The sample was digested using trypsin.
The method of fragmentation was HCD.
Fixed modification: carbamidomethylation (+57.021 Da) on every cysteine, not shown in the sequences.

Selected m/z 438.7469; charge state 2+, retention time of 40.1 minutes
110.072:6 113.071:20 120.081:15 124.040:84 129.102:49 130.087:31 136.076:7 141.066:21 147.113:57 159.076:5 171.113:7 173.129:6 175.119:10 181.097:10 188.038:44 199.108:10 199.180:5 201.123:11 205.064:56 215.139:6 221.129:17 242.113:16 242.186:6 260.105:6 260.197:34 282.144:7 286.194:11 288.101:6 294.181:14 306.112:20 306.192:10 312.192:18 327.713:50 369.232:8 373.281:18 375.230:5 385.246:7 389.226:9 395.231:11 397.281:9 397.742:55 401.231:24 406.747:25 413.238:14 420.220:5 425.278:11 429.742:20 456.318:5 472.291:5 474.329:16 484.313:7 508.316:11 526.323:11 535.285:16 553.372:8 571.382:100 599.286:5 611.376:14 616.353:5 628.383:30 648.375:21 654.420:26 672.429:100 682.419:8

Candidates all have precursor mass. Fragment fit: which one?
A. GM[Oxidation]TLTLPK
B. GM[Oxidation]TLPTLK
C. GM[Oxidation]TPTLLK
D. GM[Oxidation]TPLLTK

GM[Oxidation]TPTLLK, choice C. Looking at matched b and y ions, we get 6 for A, 7 for B, 9 for C and 7 for D.

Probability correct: 0.99
Peak labels: 147.113 -> y1 | 260.197 -> y2 | 373.281 -> y3 | 474.329 -> y4 | 571.382 -> y5 | 286.194 -> y5²⁺ | 672.429 -> y6 | 205.064 -> b2 | 306.112 -> b3 | 129.102 -> y1-H2O | 130.087 -> y1-NH3 | 242.186 -> y2-H2O | 456.318 -> y4-H2O | 553.372 -> y5-H2O | 654.420 -> y6-H2O | 327.713 -> y6-H2O²⁺ | 401.231 -> y7-H2O²⁺ | 141.066 -> b2-CH4SO | 242.113 -> b3-CH4SO | 288.101 -> b3-H2O | 599.286 -> b6-H2O | 406.747 -> p-CH4SO²⁺ | 429.742 -> p-H2O²⁺ | 171.113 -> int TP-CO | 181.097 -> int TP-H2O | 199.108 -> int TP | 215.139 -> int TL | 294.181 -> int PTL-H2O | 312.192 -> int PTL | 413.238 -> int TPTL | 425.278 -> int PTLL